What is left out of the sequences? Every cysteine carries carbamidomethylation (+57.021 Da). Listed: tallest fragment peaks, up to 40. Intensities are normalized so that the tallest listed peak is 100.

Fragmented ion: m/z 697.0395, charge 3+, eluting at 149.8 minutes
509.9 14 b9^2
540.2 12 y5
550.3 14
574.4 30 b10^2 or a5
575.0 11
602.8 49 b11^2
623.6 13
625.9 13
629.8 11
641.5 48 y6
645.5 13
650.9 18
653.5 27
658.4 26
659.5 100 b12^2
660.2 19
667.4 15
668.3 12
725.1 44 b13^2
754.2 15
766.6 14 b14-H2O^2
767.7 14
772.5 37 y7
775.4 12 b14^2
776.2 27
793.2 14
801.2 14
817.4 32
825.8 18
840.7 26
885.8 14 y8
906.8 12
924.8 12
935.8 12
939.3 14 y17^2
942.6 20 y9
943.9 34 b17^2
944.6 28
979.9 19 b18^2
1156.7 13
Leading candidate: VIHDHFGIVEGLMTTVHAI
Match confidence: 99%
Close rivals: -
Mass error: +6.7 ppm | Backbone bonds with an ion: 9 of 18 | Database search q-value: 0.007 | Observed mass: 2088.097 Da | Order taken from the database: V1-I2, H3-V9, T15-H17

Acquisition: Species sampled: Bos taurus. Experimental condition: material: brain cortex; health: healthy; treatment: adult (7-12 years). Digested with trypsin. The fragmentation method was CID, and the measurements were made on LTQ Orbitrap. Expect fragment mass errors of up to 0.5 m/z.